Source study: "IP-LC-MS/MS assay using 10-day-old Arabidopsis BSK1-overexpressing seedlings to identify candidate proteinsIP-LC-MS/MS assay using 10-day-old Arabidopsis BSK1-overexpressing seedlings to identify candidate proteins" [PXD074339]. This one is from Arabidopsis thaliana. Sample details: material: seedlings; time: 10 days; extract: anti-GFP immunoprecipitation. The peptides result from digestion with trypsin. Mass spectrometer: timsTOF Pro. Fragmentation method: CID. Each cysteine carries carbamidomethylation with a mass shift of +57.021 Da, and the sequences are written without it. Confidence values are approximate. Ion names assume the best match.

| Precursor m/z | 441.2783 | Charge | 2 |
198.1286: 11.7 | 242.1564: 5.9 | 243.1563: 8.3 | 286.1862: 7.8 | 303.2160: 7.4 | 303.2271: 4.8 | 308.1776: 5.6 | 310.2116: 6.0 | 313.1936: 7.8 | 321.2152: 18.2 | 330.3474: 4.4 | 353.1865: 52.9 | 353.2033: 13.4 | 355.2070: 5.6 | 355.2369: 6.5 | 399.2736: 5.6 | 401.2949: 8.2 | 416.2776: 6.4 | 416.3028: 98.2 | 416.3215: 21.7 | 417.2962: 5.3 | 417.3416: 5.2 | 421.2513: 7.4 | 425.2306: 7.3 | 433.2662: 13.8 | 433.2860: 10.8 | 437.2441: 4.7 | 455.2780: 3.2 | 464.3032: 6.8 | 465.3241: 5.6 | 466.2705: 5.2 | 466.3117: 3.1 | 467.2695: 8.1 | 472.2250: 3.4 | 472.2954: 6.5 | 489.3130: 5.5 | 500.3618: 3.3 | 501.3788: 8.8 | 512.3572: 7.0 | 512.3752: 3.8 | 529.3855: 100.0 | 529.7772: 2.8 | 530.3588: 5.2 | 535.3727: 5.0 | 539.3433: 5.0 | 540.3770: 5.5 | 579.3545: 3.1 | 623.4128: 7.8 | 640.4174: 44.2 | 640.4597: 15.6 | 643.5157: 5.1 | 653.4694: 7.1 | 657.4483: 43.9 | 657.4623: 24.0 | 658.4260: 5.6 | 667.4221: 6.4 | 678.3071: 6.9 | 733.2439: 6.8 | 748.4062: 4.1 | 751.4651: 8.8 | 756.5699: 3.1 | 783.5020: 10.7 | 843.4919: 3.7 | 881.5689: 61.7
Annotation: 303.2160 y_2, 416.3028 y_3, 529.3855 y_4, 657.4483 y_5, 353.1865 b_3, 466.2705 b_4, 579.3545 b_5, 286.1862 y_2-NH3, 399.2736 y_3-NH3, 512.3572 y_4-NH3, 640.4174 y_5-NH3, 881.5689 p, 355.2369 int. LQL
Possible identities: {"[Gln->pyro-Glu]-QLQLLKR": 0.90}
Modifications: cyclisation to pyroglutamate on the N-terminus
Chemical formula: C40H72N12O10
Monoisotopic mass: 880.5494 Da
Precursor error: -8.4 ppm
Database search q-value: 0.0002
Observed mass: 880.542 Da
Stretches of unproven order: Q1-L2, K6-R7